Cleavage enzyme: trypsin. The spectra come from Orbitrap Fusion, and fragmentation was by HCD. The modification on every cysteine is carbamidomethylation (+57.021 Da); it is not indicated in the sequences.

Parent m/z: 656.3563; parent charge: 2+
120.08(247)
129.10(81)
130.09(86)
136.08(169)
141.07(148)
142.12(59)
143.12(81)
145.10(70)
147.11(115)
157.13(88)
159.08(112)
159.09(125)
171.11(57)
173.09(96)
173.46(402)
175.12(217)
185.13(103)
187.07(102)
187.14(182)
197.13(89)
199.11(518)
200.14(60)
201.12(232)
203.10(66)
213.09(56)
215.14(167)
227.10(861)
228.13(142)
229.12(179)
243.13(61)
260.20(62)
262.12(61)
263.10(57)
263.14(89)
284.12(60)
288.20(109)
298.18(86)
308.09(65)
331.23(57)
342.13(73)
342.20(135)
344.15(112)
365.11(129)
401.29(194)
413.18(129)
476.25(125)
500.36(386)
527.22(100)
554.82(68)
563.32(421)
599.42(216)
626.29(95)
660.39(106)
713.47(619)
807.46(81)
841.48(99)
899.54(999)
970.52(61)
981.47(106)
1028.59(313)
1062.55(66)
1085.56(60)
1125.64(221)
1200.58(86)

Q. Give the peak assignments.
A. 899.54 = y7+; 713.47 = y6+; 563.32 = y9++; 500.36 = y4+; 1028.59 = y8+; 1125.64 = y9+; 175.12 = y1+; 599.42 = y5+; 401.29 = y3+; 413.18 = internal-PEW; 159.09 = imm W; 159.08 = a2+; 288.20 = y2+; 187.07 = b2+; 527.22 = internal-PEWN; 626.29 = internal-PEWNV; 342.13 = internal-DPE; 554.82 = y9-NH3++; 284.12 = b3+

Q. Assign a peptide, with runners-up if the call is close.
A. ADPEWNVVLLR
ID confidence: high

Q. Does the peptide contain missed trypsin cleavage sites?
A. No.

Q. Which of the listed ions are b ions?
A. b2 and b3.